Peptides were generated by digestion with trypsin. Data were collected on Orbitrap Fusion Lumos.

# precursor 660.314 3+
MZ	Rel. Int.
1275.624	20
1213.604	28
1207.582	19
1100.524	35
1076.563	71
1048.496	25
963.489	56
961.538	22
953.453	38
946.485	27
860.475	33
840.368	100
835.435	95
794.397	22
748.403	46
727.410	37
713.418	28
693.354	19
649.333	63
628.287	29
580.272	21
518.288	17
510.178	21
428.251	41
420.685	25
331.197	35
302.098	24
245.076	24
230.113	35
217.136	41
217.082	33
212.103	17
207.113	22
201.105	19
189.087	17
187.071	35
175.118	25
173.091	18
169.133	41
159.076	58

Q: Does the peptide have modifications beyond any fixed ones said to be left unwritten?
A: Yes. The peptide carries the following: carbamidomethylation on C13.

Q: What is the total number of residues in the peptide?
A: Residues: 17.

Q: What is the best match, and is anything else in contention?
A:
* GEDVDLHLFLPDC[+57.0215]HPSK	almost certain, 99%

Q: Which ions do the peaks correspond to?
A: y3 at 331.197, y5 at 628.287, y7 at 840.368, y7^2 at 420.685, y8 at 953.453, y9 at 1100.524, y10 at 1213.604, b2 at 187.071, b3 at 302.098, a2 at 159.076, internal-PDC[+57.0215]H at 510.178

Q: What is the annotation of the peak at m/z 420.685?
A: m/z 420.685, ion y7^2, the last 7 residues (PDCHPSK), charge 2+.